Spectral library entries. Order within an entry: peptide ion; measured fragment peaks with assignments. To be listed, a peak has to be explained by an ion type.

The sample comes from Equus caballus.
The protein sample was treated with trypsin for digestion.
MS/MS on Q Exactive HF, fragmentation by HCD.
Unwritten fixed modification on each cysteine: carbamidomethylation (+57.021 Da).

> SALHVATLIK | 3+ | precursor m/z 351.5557
74.061	47 = y1++
84.082	244 = immonium K-NH3
86.097	999 = immonium L/I
110.072	406 = immonium H
129.103	255 = y1-H2O+
130.087	250 = y1-NH3+
131.082	645 = a2+
147.113	412 = y1+
159.077	134 = b2+
187.145	37 = y3++
209.140	57 = HV-CO internal
215.141	51 = TL internal
223.157	67 = LH-CO internal
237.135	67 = HV internal
251.151	233 = LH internal
254.152	30 = b3-H2O+
260.198	142 = y2+
268.167	66 = ATL-H2O internal
272.163	38 = b3+
286.178	40 = ATL internal
322.189	107 = ALH internal
373.283	29 = y3+
381.225	38 = a4+
385.249	64 = VATL internal
391.253	333 = y7++
399.262	28 = ATLI internal
409.221	88 = b4+
421.258	37 = ALHV internal
447.794	53 = y8++
474.334	57 = y4+
483.312	39 = y9++
508.296	95 = b5+
545.368	147 = y5+
644.438	200 = y6+
662.366	29 = b7-H2O+
781.495	57 = y7+
Match probability: 0.99

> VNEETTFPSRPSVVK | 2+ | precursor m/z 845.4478
120.081	30 = immonium F
129.103	103 = y1-H2O+
130.087	92 = y1-NH3+
147.113	174 = y1+
186.124	36 = a2+
197.093	47 = b2-NH3+
214.119	264 = b2+
244.094	119 = NE internal
246.182	144 = y2+
259.093	44 = EE internal
326.136	43 = b3-NH3+
343.162	192 = b3+
373.137	94 = NEE internal
444.210	36 = a4+
455.177	48 = b4-NH3+
472.205	80 = b4+
474.185	35 = NEET internal
529.336	79 = y5+
555.247	38 = b5-H2O+
573.250	41 = b5+
609.847	45 = y11++
624.348	39 = PSRPSV internal
656.292	69 = b6-H2O+
729.885	32 = y13-H2O++
738.889	127 = y13++
786.902	30 = y14-H2O++
795.912	134 = y14++
803.357	49 = b7-H2O+
836.443	96 = p-H2O++
851.513	35 = y8-H2O+
852.503	49 = y8-NH3+
869.523	999 = y8+
1016.593	378 = y9+
1117.640	380 = y10+
1161.559	66 = b10+
1218.689	372 = y11+
1329.725	31 = y12-H2O+
1345.642	33 = b12+
1347.732	172 = y12+
1444.710	103 = b13+
1476.774	136 = y13+
1543.782	111 = b14+
Match probability: 0.99

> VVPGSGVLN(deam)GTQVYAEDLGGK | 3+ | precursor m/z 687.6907
147.114	140 = y1+
155.082	53 = PG internal
157.098	71 = GV internal
171.150	407 = a2+
199.145	138 = b2+
204.135	78 = y2+
207.114	152 = YA-CO internal
235.108	74 = YA internal
242.115	74 = PGS internal
261.157	243 = y3+
299.138	94 = PGSG internal
374.242	207 = y4+
398.206	275 = PGSGV internal
489.269	156 = y5+
511.290	259 = PGSGVL internal
618.311	263 = y6+
689.349	590 = y7+
852.413	999 = y8+
931.959	90 = y19++
951.482	299 = y9+
1062.515	52 = y10-NH3+
1237.605	53 = y12+
1352.630	117 = y13+
1465.720	79 = y14+
Match probability: 0.95